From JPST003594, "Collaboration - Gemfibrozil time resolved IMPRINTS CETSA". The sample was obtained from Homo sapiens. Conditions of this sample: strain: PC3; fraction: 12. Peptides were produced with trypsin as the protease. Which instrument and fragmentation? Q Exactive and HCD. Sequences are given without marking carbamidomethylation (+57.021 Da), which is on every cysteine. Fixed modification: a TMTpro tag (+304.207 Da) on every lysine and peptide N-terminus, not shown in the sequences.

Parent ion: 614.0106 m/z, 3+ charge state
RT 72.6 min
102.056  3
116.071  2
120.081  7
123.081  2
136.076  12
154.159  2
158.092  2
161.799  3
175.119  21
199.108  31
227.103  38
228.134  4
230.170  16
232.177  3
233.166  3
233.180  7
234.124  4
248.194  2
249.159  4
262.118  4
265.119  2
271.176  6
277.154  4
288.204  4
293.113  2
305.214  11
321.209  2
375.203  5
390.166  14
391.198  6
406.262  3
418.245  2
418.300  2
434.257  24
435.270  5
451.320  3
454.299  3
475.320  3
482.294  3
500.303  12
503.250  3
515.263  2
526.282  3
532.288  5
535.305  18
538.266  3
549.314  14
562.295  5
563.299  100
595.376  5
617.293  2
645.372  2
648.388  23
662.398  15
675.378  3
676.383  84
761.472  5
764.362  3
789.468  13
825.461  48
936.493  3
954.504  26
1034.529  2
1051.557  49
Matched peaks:
175.12: y1 +R
288.20: y2 +I
435.27: y3 +F
549.31: y4 +N
662.40: y5 +L
825.46: y6 +Y
954.50: y7 +E
1051.56: y8 +P
526.28: y8++
434.26: b1 +E
563.30: b2 +E
676.38: b3 +L
789.47: b4 +I
158.09: y1-NH3
271.18: y2-NH3
418.25: y3-NH3
532.29: y4-NH3
645.37: y5-NH3
936.49: y7-H2O
1034.53: y8-NH3
406.26: a1
535.31: a2
648.39: a3
761.47: a4
199.11: int(PE-CO)
227.10: int(PE)
228.13: int(LN)
234.12: int(NF-CO)
249.16: int(YL-CO)
262.12: int(NF)
265.12: int(EY-CO)
277.15: int(YL)
293.11: int(EY)
375.20: int(LNF)
390.17: int(PEY)
391.20: int(YLN)
503.25: int(IPEY)
538.27: int(YLNF)
617.29: int(PEYLN)
764.36: int(PEYLNF)
102.06: immonium E
120.08: immonium F
136.08: immonium Y
305.21: cleaved tag
Ranked matches:
  EELIPEYLNFIR: 0.99
Molecular formula: C80[13C]7H135N17[15N]2O24; Theoretical neutral mass: 1839.0103 Da; Precursor mass error: -0.2 ppm; Intensity explained: 89%; Backbone bonds with an ion: 11 of 11; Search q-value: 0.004; Cleavage: one end was not made by the enzyme